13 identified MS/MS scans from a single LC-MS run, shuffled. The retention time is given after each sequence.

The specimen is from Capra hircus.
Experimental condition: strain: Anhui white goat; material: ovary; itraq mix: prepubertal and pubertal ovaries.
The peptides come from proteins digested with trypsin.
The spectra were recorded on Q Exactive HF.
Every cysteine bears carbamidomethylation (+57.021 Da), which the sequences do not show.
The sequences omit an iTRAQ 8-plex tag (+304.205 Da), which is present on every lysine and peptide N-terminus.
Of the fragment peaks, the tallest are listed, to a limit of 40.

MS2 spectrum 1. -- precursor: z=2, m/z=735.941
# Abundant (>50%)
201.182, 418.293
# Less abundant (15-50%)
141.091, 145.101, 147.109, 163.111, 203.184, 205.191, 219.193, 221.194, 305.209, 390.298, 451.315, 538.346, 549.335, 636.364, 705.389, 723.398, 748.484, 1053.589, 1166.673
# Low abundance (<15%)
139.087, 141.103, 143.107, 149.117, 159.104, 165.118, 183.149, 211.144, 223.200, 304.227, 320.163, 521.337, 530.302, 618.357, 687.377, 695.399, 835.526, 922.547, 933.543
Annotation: y(1) +K = 451.315, y(2) +S = 538.346, y(4) +PL = 748.484, y(5) +S = 835.526, y(6) +S = 922.547, y(7) +M = 1053.589, b(1) +I = 418.293, b(2) +M = 549.335, b(3) +S = 636.364, b(4) +S = 723.398, b(6) +PL = 933.543, b(3)-H2O = 618.357, b(4)-H2O = 705.389, a(1) = 390.298, a(2) = 521.337, a(4) = 695.399, int PL-CO = 183.149, int PL = 211.144, intact tag = 305.209
Best hit: IMSSPLSK
Match probability: 0.99
Eluted at 39.4 min

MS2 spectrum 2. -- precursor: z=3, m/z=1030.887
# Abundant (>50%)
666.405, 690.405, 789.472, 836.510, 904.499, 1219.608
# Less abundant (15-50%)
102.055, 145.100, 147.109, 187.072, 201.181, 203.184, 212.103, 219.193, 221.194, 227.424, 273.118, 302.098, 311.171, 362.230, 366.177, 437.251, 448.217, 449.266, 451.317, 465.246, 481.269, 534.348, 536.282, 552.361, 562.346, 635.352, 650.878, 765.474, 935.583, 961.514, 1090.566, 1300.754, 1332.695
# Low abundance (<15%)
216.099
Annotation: y(1) +K = 451.317, y(2) +T = 552.361, y(3) +N = 666.405, y(4) +V = 765.474, y(5) +A = 836.510, y(6) +V = 935.583, y(10) = 1300.754, y(10)^2 = 650.878, b(1) +G = 362.230, b(2) +S = 449.266, b(3) +I = 562.346, b(4) +Q = 690.405, b(5) +V = 789.472, b(6) +D = 904.499, b(7) +G = 961.514, b(8) +E = 1090.566, b(9) +E = 1219.608, b(10) +L = 1332.695, a(3) = 534.348, int GE = 187.072, int PN = 212.103, int SGQ = 273.118, int DGE = 302.098, int PNV = 311.171, int PGPN = 366.177, int PGPNV = 465.246, int PGPNVA = 536.282, imm E = 102.055
Best hit: GSIQVDGEELVSGQSPGPNVAVNTK
Match probability: 0.99
Eluted at 43.7 min

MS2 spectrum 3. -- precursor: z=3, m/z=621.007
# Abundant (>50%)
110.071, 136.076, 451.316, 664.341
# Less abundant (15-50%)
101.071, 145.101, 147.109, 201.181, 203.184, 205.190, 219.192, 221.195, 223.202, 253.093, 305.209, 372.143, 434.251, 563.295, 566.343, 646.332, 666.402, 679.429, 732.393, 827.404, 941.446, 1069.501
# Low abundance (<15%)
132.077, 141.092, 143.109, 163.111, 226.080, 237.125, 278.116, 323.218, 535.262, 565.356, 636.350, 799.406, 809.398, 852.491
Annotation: y(1) +K = 451.316, y(2) +D = 566.343, y(3) +L = 679.429, b(1) +E = 434.251, b(2) +E = 563.295, b(3) +T = 664.341, b(4) +Y = 827.404, b(5) +N = 941.446, b(6) +Q = 1069.501, b(3)-H2O = 646.332, b(4)-H2O = 809.398, a(3) = 636.350, a(4) = 799.406, imm Q = 101.071, imm Y = 136.076, intact tag = 305.209
Best hit: EETYNQLLDK
Match probability: 0.99
Eluted at 39.8 min

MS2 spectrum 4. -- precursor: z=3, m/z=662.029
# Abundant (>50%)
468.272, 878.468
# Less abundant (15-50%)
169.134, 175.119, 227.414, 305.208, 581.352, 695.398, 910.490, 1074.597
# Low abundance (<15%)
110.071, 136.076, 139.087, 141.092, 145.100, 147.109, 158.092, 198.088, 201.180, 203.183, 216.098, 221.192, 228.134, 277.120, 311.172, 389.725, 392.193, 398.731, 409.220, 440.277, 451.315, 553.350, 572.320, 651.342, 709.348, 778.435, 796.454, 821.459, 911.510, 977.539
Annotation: y(1) +R = 175.119, y(3) +YA = 409.220, y(5) +LE = 651.342, y(7) +GL = 821.459, y(8) +G = 878.468, y(9) +V = 977.539, y(10) +P = 1074.597, b(1) +Y = 468.272, b(2) +L = 581.352, b(3) +N = 695.398, b(4) +T = 796.454, b(5) +N = 910.490, y(1)-NH3 = 158.092, y(3)-NH3 = 392.193, b(4)-H2O = 778.435, a(1) = 440.277, int NT-H2O = 198.088, int NT = 216.098, int LN = 228.134, int NPV = 311.172, imm Y = 136.076
Best hit: YLNTNPVGGLLEYAR
Match probability: 0.99
Eluted at 55.6 min

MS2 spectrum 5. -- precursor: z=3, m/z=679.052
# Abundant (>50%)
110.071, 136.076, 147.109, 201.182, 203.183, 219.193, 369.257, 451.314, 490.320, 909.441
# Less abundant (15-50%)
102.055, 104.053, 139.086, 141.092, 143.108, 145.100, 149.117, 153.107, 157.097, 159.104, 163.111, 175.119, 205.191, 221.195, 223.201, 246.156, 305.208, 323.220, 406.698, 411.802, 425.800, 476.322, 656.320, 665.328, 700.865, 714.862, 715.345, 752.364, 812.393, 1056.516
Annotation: y(1) +R = 175.119, y(2) +A = 246.156, y(6) = 715.345, y(7) +P = 812.393, y(7)^2 = 406.698, y(8) +P = 909.441, y(9) +F = 1056.516, b(1)^2 +K = 369.257, b(2)^2 +I = 425.800, b(3)^2 +E = 490.320, imm E = 102.055
Best hit: KIEFPPPNEEAR
Match probability: 0.99
Eluted at 34.5 min

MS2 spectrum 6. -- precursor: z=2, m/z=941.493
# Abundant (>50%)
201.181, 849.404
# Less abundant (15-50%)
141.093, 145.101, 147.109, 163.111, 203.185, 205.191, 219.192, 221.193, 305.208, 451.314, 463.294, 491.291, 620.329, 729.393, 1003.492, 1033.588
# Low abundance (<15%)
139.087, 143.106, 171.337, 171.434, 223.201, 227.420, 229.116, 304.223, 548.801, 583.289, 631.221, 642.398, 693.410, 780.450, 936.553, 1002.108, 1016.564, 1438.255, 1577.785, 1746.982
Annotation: y(1) +K = 451.314, y(3) +NQ = 693.410, y(4) +S = 780.450, y(6) +GV = 936.553, y(7) +P = 1033.588, b(1) +W = 491.291, b(2) +E = 620.329, b(5) +GGD = 849.404, b(7) +PG = 1003.492, y(7)-NH3 = 1016.564, a(1) = 463.294
Best hit: WEGGDPGVSNQK
Match probability: 0.99
Eluted at 31.4 min

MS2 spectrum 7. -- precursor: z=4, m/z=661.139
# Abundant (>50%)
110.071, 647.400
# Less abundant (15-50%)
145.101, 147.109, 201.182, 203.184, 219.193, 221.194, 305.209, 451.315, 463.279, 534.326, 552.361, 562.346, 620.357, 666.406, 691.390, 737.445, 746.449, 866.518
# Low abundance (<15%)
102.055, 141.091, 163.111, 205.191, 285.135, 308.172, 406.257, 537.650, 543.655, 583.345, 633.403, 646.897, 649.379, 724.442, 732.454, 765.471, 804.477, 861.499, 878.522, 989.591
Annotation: y(1) +K = 451.315, y(2) +T = 552.361, y(3) +N = 666.406, y(4) +V = 765.471, y(5) +T = 866.518, b(1) +T = 406.257, b(2) +G = 463.279, b(3) +V = 562.346, b(4) +E = 691.390, b(5) +L = 804.477, b(6) +G = 861.499, b(7)^2 +K = 647.400, b(9)^2 +PT = 746.449, b(10)^3 +H = 543.655, y(3)-NH3 = 649.379, b(9)-H2O^2 = 737.445, int HF = 285.135, int ELGK = 732.454, imm E = 102.055, imm H = 110.071, intact tag = 305.209
Best hit: TGVELGKPTHFTVNTK
Match probability: 0.99
Eluted at 35.1 min

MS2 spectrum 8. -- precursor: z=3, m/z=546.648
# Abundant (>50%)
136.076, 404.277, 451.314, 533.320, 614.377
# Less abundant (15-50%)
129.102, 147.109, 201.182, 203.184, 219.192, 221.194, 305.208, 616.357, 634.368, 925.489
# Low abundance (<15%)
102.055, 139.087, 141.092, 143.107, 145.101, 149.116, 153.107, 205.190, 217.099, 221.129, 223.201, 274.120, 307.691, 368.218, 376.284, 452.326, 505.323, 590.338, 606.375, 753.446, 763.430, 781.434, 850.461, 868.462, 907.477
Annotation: y(1) +K = 451.314, y(2) +Y = 614.377, y(2)^2 = 307.691, b(1) +V = 404.277, b(2) +E = 533.320, b(3) +T = 634.368, b(4) +F = 781.434, b(5) +S = 868.462, b(6) +G = 925.489, y(4)-NH3 = 753.446, b(3)-H2O = 616.357, b(4)-H2O = 763.430, b(5)-H2O = 850.461, b(6)-H2O = 907.477, a(1) = 376.284, a(2) = 505.323, a(3) = 606.375, imm E = 102.055, imm Y = 136.076, intact tag = 305.208
Best hit: VETFSGVYK
Match probability: 0.99
Eluted at 40.6 min

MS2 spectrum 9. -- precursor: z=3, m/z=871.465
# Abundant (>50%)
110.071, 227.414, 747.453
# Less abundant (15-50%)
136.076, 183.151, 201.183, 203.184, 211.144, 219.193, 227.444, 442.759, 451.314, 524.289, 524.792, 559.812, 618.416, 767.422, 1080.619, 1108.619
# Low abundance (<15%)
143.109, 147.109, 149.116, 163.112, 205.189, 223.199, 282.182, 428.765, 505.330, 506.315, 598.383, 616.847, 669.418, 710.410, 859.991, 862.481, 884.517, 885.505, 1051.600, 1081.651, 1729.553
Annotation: y(1) +K = 451.314, y(2) +F = 598.383, y(3) +A = 669.418, b(2) +TV = 505.330, b(3) +L = 618.416, b(4) +E = 747.453, b(5) +H = 884.517, b(5)^2 = 442.759, b(6)^2 +Y = 524.289, b(7)^2 +A = 559.812, int PL-CO = 183.151, int PL = 211.144, imm H = 110.071, imm Y = 136.076
Best hit: TVLEHYALEEDPLEAFK
Match probability: 0.90
Eluted at 54.7 min

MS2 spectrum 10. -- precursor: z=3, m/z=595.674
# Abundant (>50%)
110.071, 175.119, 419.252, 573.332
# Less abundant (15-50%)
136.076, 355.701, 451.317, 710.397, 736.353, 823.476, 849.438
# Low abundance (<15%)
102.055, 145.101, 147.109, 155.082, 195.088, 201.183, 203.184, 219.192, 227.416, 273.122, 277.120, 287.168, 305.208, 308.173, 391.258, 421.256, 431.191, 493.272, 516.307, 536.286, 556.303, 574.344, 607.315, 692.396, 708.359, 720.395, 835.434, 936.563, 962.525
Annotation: y(1) +R = 175.119, y(5)^2 = 287.168, y(6) +H = 710.397, y(6)^2 = 355.701, y(7) +I = 823.476, y(8) +I = 936.563, b(1) +N = 419.252, b(2) +P = 516.307, b(3) +G = 573.332, b(4) +F = 720.395, b(5) +E = 849.438, b(6) +I = 962.525, y(2)-NH3 = 273.122, b(3)-NH3 = 556.303, a(1) = 391.258, int PG = 155.082, int HG = 195.088, int FE = 277.120, int IHG = 308.173, int IIHG = 421.256, int PGFE = 431.191, imm E = 102.055, imm H = 110.071
Best hit: NPGFEIIHGLLDR
Match probability: 0.90
Eluted at 55.1 min

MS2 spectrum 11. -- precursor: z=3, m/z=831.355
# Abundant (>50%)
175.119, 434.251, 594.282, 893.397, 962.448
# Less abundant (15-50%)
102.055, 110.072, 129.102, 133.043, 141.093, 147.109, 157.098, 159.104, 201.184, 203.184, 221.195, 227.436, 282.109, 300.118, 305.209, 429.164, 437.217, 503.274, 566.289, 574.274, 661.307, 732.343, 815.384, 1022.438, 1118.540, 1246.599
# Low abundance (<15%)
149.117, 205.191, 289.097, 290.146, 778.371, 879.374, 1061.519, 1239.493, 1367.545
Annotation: y(1) +R = 175.119, y(2) +D = 290.146, y(3) +F = 437.217, y(4) +H = 574.274, y(5) +S = 661.307, y(6) +A = 732.343, y(7) +M[Oxidation] = 879.374, b(1) +E = 434.251, b(2) +C = 594.282, b(4) +PS = 778.371, b(5) +D = 893.397, b(6) +E = 1022.438, b(8) +CG = 1239.493, b(10) +AG = 1367.545, y(7)-CH4SO = 815.384, y(8)-CH4SO = 962.448, y(9)-CH4SO = 1061.519, y(10)-CH4SO = 1118.540, y(12)-CH4SO = 1246.599, a(2) = 566.289, int GV-CO = 129.102, int GV = 157.098, int PSD-H2O = 282.109, int CGA = 289.097, int PSD = 300.118, int PSDE = 429.164, imm E = 102.055, imm H = 110.072, imm C(cam) = 133.043
Best hit: ECPSDECGAGVFM[Oxidation]ASHFDR
Match probability: 0.99
Eluted at 35.1 min

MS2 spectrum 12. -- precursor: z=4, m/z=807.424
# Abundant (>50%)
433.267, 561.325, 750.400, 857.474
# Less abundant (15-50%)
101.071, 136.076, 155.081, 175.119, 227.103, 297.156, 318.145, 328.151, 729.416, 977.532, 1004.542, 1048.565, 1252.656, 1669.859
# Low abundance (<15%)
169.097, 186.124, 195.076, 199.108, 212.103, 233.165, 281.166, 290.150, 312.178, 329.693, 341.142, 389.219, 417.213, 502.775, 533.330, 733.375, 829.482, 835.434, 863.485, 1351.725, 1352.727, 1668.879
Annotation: y(1) +R = 175.119, y(2) +H = 312.178, y(6) = 750.400, y(7) +L = 863.485, y(8) +N = 977.532, y(9) +A = 1048.565, y(11) +GF = 1252.656, y(12) +V = 1351.725, y(15) +PGY = 1668.879, b(1) +Q = 433.267, b(2) +Q = 561.325, b(4) +PA = 729.416, b(5) +Q = 857.474, b(6) +F = 1004.542, y(6)-NH3 = 733.375, a(2) = 533.330, a(5) = 829.482, int PG = 155.081, int PA = 169.097, int TP = 199.108, int NP = 212.103, int PE = 227.103, int QPA = 297.156, int PGY = 318.145, int PET = 328.151, int QFI = 389.219, int PGYV = 417.213, imm Q = 101.071, imm Y = 136.076, y(12)+i = 1352.727
Best hit: QQPAQFINPETPGYVGFANLPNQVHR
Match probability: 0.99
Eluted at 49.0 min

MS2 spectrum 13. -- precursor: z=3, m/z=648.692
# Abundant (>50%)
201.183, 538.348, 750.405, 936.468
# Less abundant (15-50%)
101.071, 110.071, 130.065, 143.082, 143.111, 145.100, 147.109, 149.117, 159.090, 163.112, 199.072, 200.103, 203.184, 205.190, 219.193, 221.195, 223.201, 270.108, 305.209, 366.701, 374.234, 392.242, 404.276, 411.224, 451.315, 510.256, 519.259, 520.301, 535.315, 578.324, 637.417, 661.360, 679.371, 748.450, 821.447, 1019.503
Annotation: y(1) +K = 451.315, y(2) +S = 538.348, y(3) +V = 637.417, b(1) +S = 392.242, b(2) +W = 578.324, b(3) +T = 679.371, b(4) +A = 750.405, b(5) +A = 821.447, b(6) +D = 936.468, y(4)-NH3 = 748.450, y(4)-H2O^2 = 374.234, b(3)-H2O = 661.360, b(7)-H2O = 1019.503, int AA = 143.082, int AQ = 200.103, imm Q = 101.071, imm W = 159.090, intact tag = 305.209
Best hit: SWTAADTAAQVSK
Match probability: 0.99
Eluted at 35.3 min